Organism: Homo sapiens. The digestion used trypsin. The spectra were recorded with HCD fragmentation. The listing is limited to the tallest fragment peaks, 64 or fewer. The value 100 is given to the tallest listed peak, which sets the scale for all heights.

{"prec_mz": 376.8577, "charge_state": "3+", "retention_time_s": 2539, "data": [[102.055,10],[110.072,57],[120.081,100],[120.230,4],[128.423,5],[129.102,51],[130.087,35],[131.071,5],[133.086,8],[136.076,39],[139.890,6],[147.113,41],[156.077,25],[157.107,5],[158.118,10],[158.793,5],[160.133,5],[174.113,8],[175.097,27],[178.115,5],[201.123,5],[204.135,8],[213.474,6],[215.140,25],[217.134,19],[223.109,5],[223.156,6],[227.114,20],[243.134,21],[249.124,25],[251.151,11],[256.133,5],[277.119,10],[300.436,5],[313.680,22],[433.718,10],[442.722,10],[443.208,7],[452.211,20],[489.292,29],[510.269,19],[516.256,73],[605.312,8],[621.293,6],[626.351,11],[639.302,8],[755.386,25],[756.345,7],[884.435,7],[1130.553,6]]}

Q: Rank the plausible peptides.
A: PFEEHWRK
Certainty: 99%

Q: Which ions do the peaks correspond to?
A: 120.081 -> immonium F | 516.256 -> y7(2+) | 110.072 -> immonium H | 129.102 -> y1-18 | 147.113 -> y1 | 130.087 -> y1-17 | 489.292 -> y3 | 249.124 -> internal FE-28 | 755.386 -> y5 | 313.680 -> y4(2+) | 217.134 -> a2 | 626.351 -> y4 | 277.119 -> internal FE | 102.055 -> immonium E | 433.718 -> y6-18(2+) | 442.722 -> y6(2+) | 884.435 -> y6

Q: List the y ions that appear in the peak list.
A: y1, y3, y4, y5, y6 and y7.

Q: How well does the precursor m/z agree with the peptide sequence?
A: The mass error is 0.0 ppm, as the calculated m/z is 376.8577.

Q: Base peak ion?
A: The annotation at m/z 120.081 is immonium F, which stands for the immonium ion of phenylalanine.